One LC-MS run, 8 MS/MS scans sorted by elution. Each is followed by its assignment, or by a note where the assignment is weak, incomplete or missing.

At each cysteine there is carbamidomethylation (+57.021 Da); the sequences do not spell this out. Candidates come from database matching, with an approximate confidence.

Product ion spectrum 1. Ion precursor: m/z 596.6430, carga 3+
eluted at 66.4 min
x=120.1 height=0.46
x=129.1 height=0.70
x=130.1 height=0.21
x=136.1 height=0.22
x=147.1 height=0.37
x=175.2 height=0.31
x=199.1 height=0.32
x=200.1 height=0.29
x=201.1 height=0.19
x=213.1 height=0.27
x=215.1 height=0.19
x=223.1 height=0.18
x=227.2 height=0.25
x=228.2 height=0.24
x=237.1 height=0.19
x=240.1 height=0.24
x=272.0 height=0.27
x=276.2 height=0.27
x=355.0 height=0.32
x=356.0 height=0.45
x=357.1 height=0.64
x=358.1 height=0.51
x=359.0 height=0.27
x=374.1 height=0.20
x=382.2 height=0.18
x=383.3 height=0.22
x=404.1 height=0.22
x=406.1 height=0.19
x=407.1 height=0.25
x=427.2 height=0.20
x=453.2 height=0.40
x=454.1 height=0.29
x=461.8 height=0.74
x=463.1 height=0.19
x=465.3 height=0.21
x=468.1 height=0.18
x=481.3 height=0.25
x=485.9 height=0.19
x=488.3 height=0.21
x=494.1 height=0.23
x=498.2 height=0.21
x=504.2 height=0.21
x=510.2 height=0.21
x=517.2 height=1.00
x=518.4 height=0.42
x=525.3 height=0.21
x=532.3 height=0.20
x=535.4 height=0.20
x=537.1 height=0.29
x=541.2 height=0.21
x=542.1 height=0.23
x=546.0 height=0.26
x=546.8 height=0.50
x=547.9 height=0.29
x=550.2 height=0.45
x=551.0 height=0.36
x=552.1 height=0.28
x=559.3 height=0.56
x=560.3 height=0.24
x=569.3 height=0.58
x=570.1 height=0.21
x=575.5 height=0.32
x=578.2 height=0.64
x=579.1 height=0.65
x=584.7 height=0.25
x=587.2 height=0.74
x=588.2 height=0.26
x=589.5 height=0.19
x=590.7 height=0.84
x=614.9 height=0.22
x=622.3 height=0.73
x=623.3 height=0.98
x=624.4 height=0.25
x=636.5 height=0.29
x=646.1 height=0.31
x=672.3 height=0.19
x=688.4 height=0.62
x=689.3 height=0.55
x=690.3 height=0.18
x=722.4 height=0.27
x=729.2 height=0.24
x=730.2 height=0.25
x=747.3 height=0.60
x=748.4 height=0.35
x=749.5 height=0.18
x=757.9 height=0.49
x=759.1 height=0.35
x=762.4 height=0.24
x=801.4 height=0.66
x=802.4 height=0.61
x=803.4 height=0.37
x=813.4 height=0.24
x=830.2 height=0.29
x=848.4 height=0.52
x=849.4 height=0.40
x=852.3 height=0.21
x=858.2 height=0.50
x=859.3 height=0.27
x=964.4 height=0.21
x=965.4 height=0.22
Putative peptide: RDPEACEKLEATVLR isolated at M+1 [confident]
Elemental formula: C74H127N23O26S
Share of listed intensity explained: 19%
Peak assignments:
129.1 → a1
175.2 → y1
272.0 → b2
465.3 → y8++
488.3 → y4
498.2 → b4
550.2 → b9++
559.3 → y5
560.3 → y5 iso1
569.3 → b5
570.1 → b5 iso1
614.9 → b10++
688.4 → y6
729.2 → b6
801.4 → y7
858.2 → b7
859.3 → b7 iso1

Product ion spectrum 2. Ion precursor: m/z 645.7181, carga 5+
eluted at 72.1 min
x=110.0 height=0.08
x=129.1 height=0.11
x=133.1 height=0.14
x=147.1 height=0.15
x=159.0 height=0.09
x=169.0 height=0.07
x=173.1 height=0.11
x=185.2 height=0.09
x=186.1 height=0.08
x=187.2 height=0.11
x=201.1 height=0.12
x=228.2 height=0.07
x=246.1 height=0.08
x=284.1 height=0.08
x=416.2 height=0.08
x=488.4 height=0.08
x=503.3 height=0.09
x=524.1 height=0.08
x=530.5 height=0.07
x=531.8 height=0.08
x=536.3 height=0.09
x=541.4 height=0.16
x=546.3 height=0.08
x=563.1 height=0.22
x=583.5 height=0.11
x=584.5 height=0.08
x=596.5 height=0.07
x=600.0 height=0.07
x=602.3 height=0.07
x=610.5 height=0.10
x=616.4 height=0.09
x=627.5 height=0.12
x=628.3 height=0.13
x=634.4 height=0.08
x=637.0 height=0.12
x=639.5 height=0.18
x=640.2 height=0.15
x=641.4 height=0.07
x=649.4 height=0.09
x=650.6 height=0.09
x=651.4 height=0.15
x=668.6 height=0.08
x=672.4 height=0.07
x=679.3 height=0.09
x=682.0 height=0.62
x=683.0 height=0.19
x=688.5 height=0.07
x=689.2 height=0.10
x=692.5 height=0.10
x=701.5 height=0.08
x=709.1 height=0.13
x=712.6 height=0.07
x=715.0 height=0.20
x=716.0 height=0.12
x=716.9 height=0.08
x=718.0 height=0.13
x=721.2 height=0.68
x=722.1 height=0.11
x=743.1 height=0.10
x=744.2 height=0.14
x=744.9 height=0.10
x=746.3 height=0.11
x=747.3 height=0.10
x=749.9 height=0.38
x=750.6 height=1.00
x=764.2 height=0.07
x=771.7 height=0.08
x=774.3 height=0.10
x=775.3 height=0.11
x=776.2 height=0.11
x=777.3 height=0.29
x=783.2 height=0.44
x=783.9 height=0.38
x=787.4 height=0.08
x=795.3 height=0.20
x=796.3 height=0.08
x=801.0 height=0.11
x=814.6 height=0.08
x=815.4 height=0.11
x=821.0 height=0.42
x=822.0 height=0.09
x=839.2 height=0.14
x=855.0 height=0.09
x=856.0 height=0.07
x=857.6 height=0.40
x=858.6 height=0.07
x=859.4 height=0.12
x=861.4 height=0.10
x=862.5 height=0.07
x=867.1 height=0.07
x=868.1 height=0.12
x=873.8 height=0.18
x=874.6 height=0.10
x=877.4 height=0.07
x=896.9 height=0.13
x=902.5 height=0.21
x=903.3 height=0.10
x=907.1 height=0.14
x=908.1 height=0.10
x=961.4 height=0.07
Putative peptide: LSTGCSGTLVSPNHVLTAAHCVHDGKDYVK isolated at M+1 [confident]
Elemental formula: C137H219N41O45S2
Share of listed intensity explained: 26%
Peak assignments:
110.0 → H immonium
129.1 → y1-H2O
147.1 → y1
173.1 → a2
201.1 → b2
228.2 → y2-H2O
246.1 → y2
284.1 → b3-H2O
524.1 → y4
634.4 → y5-H2O
721.2 → y19+++
746.3 → b8-H2O
764.2 → b8
783.2 → y21+++
801.0 → y14++ or b23+++
821.0 → y22+++
857.6 → y15++
859.4 → b9-H2O
877.4 → b9
907.1 → y16++
961.4 → y8

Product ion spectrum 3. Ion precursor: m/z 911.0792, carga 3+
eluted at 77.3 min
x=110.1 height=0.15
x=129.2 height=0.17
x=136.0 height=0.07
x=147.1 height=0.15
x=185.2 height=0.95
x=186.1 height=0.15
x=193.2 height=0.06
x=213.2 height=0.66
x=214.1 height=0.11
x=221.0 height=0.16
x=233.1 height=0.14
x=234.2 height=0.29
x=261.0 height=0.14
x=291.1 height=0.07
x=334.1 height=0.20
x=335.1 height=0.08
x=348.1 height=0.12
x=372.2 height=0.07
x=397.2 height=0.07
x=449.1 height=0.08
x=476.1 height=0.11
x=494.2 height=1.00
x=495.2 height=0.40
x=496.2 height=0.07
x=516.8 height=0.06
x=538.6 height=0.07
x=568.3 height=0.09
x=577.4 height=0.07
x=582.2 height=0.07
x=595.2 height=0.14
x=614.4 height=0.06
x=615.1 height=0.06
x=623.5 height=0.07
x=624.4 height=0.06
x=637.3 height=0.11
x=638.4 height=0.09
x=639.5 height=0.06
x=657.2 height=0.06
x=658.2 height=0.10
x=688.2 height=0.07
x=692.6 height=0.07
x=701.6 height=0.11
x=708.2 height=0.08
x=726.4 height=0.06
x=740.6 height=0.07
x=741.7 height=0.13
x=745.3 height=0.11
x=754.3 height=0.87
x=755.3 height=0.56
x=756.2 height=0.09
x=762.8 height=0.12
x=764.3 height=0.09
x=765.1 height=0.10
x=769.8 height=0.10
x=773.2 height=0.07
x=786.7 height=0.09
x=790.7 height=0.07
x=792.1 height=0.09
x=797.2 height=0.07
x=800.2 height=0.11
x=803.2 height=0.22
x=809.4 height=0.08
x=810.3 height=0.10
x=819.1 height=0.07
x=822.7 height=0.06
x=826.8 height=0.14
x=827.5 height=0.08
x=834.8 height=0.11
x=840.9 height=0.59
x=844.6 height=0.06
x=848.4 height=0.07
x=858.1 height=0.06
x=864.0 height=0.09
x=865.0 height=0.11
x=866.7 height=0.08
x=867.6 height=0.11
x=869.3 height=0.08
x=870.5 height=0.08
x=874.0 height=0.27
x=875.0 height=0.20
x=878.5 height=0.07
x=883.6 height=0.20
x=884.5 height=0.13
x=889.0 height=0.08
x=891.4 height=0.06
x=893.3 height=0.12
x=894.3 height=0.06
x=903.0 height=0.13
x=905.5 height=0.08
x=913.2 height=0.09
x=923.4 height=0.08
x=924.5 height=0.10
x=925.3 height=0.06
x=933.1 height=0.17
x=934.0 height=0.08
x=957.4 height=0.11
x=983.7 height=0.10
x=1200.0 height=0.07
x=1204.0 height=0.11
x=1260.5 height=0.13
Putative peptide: IVLN[+0.9840]GHEEQNHESTWSDPYPYSK [fairly confident]
Elemental formula: C121H171N31O42
Share of listed intensity explained: 42%
Peak assignments:
110.1 → H immonium
136.0 → Y immonium
147.1 → y1
185.2 → a2
213.2 → b2
234.2 → y2
397.2 → y3
494.2 → y4
495.2 → y4 iso1
568.3 → b10++
637.3 → b11++
701.6 → b12++
745.3 → b13++ or y18+++
754.3 → y6
764.3 → b7 or y19+++
840.9 → y21+++
869.3 → y7
893.3 → b8
894.3 → b8 iso1
1260.5 → y21++

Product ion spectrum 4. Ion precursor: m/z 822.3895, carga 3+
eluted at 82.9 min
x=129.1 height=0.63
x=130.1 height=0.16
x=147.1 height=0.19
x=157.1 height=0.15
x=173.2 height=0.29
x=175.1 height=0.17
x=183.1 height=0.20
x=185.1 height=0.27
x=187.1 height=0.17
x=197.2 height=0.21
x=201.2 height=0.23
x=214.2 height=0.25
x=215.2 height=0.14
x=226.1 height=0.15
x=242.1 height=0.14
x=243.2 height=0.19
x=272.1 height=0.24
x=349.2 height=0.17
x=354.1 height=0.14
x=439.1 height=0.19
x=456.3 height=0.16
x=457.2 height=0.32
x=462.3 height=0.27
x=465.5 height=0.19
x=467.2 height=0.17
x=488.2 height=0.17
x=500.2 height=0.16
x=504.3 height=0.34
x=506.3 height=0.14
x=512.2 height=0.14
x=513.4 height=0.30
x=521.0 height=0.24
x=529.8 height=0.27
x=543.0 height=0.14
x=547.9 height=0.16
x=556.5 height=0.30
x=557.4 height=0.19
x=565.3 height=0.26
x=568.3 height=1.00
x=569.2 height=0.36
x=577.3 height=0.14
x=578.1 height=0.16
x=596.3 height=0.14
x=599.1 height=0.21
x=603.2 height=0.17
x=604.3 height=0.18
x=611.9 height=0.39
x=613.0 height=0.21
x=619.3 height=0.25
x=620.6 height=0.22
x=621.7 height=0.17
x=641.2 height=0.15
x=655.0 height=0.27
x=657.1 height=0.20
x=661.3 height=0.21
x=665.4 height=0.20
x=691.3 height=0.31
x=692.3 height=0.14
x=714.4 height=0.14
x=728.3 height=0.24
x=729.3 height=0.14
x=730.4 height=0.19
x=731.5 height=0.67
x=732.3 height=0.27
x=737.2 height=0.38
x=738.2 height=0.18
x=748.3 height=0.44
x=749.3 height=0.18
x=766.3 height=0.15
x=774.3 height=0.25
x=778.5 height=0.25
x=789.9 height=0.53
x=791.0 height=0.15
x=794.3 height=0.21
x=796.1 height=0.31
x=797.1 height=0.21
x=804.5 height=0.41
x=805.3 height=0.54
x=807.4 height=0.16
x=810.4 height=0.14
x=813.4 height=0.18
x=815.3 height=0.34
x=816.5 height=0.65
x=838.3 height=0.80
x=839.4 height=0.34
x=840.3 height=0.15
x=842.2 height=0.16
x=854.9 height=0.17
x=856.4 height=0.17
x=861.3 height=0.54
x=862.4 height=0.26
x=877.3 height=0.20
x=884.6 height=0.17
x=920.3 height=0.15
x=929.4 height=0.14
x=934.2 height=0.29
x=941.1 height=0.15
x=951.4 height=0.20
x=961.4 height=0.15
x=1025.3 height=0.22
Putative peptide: NKQEDLNSEALSPSITCDLSSR isolated at M+1 [confident]
Elemental formula: C99H166N30O41S
Share of listed intensity explained: 23%
Peak assignments:
175.1 → y1
226.1 → b2-NH3
243.2 → b2
349.2 → y3
462.3 → y4
500.2 → b4
529.8 → b9++
565.3 → b10++
568.3 → y10++
577.3 → y5
611.9 → y11++
665.4 → b12++
728.3 → b6
729.3 → b6 iso1
737.2 → y6
738.2 → y6 iso1
838.3 → y7
839.4 → y7 iso1
929.4 → b8
951.4 → y8

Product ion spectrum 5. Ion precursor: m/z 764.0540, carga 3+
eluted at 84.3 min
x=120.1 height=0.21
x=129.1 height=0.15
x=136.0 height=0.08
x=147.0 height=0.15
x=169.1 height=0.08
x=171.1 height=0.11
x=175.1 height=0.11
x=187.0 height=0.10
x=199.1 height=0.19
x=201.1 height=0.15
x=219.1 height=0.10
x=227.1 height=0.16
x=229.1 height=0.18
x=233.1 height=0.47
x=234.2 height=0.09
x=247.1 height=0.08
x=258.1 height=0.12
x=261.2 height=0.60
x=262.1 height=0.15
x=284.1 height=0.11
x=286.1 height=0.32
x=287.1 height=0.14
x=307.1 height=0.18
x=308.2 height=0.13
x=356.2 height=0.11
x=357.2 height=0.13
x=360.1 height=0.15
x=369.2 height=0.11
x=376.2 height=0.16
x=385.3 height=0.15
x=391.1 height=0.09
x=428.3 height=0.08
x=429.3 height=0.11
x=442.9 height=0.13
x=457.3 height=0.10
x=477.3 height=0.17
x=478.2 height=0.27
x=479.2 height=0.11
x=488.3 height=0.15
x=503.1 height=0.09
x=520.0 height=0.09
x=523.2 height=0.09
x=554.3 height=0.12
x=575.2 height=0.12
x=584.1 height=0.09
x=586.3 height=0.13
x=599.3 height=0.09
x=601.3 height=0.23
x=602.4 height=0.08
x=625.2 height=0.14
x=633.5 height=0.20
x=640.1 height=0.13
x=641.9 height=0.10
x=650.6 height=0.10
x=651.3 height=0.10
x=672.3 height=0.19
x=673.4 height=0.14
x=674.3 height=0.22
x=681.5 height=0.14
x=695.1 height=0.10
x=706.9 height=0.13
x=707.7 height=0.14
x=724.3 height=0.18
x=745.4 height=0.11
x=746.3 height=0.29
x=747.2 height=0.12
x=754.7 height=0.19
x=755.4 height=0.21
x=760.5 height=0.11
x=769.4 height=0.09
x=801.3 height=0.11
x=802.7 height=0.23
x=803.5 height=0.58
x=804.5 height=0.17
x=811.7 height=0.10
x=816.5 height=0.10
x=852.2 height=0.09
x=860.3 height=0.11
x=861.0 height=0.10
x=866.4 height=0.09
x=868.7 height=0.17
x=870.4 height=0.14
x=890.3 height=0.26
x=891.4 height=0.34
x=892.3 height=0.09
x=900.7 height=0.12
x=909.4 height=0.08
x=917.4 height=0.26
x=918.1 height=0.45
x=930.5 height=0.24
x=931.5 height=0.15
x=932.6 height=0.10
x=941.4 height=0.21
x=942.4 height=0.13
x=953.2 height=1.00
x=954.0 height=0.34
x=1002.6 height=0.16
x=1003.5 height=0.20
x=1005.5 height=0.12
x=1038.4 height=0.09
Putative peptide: ADVVANDAGDRVTPAIVAYSER isolated at M+1 [confident]
Elemental formula: C97H157N29O35
Share of listed intensity explained: 21%
Peak assignments:
136.0 → Y immonium
175.1 → y1
187.0 → b2
258.1 → a3
286.1 → b3
385.3 → b4
391.1 → y3
554.3 → y4
625.2 → y5
681.5 → y12++
724.3 → y6
868.7 → b18++
891.4 → y8-NH3
892.3 → y8-NH3 iso1
953.2 → y18++
1002.6 → y19++
1005.5 → y9

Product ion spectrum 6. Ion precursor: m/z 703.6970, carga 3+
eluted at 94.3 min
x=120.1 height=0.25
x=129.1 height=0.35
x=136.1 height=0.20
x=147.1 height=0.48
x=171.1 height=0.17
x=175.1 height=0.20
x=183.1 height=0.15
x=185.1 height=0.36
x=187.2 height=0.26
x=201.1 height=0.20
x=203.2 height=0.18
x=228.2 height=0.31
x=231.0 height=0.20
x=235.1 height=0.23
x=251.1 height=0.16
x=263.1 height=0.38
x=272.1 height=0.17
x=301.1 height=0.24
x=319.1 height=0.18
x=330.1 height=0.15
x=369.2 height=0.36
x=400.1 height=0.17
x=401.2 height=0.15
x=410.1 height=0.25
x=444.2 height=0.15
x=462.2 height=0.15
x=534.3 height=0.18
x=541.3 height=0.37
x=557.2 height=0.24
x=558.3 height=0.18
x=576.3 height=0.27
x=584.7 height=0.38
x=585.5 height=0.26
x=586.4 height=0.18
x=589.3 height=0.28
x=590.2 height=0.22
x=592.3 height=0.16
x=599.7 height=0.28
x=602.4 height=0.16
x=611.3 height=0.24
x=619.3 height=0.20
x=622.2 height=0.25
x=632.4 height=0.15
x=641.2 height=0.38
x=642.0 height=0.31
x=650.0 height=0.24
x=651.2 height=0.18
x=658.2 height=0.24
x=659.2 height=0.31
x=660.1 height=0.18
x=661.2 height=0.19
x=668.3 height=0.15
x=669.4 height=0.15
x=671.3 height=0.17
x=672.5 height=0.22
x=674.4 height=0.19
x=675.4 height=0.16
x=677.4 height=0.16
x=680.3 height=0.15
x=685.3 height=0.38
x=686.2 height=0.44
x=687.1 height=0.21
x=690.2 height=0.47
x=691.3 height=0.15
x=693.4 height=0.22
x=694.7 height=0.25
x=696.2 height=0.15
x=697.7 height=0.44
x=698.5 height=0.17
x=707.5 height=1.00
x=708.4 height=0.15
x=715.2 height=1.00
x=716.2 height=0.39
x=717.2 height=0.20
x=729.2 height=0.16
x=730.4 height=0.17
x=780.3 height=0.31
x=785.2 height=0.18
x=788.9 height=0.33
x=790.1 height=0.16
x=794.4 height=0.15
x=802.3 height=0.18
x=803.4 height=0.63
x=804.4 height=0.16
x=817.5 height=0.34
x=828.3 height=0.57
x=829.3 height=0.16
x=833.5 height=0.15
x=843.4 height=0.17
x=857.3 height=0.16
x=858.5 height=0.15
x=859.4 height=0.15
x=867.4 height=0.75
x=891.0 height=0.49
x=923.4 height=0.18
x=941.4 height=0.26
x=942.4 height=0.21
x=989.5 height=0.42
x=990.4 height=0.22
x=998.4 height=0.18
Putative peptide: IRPLNSDGSLN[+0.9840]LLGCEPPR [tentative]; else IR[+0.9840]PLNSDGSLNLLGCEPPR [tentative]; else IRPLN[+0.9840]SDGSLNLLGCEPPR [doubtful]
Peak assignments (best match):
175.1 → y1
185.1 → y3++
272.1 → y2
369.2 → y3
584.7 → b11++
641.2 → b12++
658.2 → y5
715.2 → y6
716.2 → y6 iso1
828.3 → y7
829.3 → y7 iso1
941.4 → y8
998.4 → y18++

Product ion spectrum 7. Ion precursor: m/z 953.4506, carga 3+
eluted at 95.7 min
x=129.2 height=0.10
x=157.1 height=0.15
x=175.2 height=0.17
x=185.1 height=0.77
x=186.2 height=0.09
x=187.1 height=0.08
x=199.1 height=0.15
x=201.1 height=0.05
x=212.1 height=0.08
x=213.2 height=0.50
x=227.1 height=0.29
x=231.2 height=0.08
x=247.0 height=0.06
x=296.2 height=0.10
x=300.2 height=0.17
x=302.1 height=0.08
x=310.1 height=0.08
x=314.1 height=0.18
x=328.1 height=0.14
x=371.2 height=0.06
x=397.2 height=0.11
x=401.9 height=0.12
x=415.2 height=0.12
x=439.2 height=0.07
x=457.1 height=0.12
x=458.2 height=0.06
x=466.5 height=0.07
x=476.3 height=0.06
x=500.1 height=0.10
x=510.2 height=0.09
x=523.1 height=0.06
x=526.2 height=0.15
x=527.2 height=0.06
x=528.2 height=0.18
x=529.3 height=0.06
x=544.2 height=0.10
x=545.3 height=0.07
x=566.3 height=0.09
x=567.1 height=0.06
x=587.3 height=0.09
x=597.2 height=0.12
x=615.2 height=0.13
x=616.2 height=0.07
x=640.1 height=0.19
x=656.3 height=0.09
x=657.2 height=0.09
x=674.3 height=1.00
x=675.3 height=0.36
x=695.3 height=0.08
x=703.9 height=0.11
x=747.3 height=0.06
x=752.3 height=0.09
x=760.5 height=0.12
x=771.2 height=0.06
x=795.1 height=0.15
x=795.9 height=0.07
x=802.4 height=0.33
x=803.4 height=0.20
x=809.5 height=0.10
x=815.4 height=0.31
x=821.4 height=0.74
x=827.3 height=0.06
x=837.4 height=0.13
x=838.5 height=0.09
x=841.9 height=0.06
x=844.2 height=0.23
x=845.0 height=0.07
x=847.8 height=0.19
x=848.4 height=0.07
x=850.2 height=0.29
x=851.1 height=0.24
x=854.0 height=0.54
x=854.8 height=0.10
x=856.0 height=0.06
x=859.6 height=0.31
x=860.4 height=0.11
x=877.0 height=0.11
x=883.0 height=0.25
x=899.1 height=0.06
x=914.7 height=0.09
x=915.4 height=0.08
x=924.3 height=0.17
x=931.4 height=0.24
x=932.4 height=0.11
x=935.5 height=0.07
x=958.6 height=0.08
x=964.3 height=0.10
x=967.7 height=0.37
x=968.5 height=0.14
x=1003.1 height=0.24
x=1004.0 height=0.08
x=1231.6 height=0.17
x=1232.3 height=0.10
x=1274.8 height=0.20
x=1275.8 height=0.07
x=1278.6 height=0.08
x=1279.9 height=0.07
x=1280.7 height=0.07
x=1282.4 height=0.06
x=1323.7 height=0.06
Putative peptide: LVSPETEASEES[+79.9663]LQFSLEKPTTAER [fairly confident]
Elemental formula: C119H193N30O49P
Share of listed intensity explained: 52%
Peak assignments:
175.2 → y1
185.1 → a2
213.2 → b2
300.2 → b3
397.2 → b4
401.9 → y7++
476.3 → y4
526.2 → b5
527.2 → b5 iso1
566.3 → y10++
656.3 → y6-H2O
674.3 → y6
675.3 → y6 iso1
703.9 → y12++
760.5 → y13++
795.1 → y14-H3PO4++
802.4 → y7
803.4 → y7 iso1
815.4 → b15-H3PO4++
821.4 → y21+++ or y22-H3PO4+++
827.3 → b8
844.2 → y14++
854.0 → y22+++
859.6 → y15-H3PO4++
915.4 → b17-H3PO4++
931.4 → y8
932.4 → y8 iso1
967.7 → y17-H3PO4++
1003.1 → y18-H3PO4++
1231.6 → y21++
1323.7 → y23++

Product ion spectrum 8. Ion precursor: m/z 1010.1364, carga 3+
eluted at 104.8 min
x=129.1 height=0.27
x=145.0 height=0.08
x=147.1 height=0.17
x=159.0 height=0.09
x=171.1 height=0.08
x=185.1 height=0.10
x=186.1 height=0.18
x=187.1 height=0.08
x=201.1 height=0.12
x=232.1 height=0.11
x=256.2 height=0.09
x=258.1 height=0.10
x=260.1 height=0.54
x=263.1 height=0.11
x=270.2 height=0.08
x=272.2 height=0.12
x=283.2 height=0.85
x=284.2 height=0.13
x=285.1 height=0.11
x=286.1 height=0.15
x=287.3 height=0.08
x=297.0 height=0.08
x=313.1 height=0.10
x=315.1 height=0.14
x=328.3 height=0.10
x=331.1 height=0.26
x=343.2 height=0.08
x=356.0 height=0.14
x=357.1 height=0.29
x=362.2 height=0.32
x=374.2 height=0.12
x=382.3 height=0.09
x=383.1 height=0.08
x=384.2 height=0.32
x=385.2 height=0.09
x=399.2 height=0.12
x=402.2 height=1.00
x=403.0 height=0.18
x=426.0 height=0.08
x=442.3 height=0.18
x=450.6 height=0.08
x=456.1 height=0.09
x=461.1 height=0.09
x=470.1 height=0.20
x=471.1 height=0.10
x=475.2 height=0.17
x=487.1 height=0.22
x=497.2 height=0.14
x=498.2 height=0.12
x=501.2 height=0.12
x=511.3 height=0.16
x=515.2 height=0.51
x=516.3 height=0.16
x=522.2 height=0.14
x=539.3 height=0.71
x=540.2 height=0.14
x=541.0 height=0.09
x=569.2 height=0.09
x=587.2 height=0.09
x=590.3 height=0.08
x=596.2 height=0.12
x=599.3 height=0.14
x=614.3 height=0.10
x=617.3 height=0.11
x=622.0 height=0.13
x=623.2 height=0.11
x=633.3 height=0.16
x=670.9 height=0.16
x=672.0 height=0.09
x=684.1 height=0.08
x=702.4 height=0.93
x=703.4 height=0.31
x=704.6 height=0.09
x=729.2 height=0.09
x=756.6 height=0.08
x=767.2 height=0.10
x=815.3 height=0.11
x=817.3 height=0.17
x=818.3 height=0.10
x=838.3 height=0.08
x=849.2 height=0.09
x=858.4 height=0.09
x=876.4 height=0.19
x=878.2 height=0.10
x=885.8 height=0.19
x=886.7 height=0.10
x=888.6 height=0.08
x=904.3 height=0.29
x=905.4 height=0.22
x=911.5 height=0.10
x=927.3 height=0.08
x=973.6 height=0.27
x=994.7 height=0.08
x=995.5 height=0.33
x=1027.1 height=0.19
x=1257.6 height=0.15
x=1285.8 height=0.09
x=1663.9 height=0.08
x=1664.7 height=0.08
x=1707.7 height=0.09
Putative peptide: KELVEECDQPKNDEATPAADSSPNLNR isolated at M+1 [tentative]
Peak assignments:
145.0 → y2++
186.1 → b3++
258.1 → b2
343.2 → a3
384.2 → y3-H2O
385.2 → y3-H2O iso1
402.2 → y3
403.0 → y3 iso1
470.1 → b4
596.2 → y5-NH3 or b15+++
599.3 → b5
622.0 → y12++
888.6 → b7
973.6 → y9

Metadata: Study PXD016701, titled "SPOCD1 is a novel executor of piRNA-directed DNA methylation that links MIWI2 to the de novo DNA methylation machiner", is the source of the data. The origin of the sample is Mus musculus. Experimental condition: material: foetal testis; time: embryonic day 16.5; genotype: Spocd1 HA-tagged (Spocd1HA/+); treatment: benzonase; extract: anti-HA immunoprecipitation. Proteolysis was carried out with trypsin. Instrument: Orbitrap Fusion Lumos (fragmentation by HCD). Fragments were measured at unit resolution, so match them within 0.5 m/z.